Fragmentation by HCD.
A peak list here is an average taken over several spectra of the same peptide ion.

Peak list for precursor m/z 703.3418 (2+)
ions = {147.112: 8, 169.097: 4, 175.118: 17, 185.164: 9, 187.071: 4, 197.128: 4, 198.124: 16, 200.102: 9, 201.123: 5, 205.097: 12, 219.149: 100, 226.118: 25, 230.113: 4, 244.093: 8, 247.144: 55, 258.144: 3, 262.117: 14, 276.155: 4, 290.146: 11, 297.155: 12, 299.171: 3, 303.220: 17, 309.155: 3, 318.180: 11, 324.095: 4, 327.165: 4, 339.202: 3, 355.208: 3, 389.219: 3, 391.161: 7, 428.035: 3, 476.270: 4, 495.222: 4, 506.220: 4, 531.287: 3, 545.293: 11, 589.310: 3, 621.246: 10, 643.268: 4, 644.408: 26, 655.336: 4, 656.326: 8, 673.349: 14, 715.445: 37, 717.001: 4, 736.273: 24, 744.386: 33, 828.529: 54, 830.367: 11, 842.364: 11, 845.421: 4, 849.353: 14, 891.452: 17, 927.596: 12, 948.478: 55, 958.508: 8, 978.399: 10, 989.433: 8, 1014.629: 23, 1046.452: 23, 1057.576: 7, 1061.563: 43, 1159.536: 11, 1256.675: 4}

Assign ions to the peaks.
147.112 y1; 200.102 internal AQ; 201.123 internal TV; 205.097 internal GF; 219.149 a2; 247.144 b2; 258.144 y2-H2O; 276.155 y2; 318.180 internal LGF; 389.219 internal LGFA; 476.270 y4; 495.222 y8²⁺; 531.287 y10-H3PO4²⁺; 545.293 y5-H3PO4; 643.268 y5; 673.349 y6-H3PO4; 744.386 y7-H3PO4; 842.364 y7; 891.452 y8-H3PO4; 948.478 y9-H3PO4; 989.433 y8; 1046.452 y9; 1061.563 y10-H3PO4; 1159.536 y10

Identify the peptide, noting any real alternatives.
FVLGFAQS(ph)TVEK 95%

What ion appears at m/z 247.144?
The signal at m/z 247.144 corresponds to b2, namely the first 2 residues (FV), charge 1+.

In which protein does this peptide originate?
Glycerol dehydrogenase (gldA, P0A9S5), residues 39 to 50.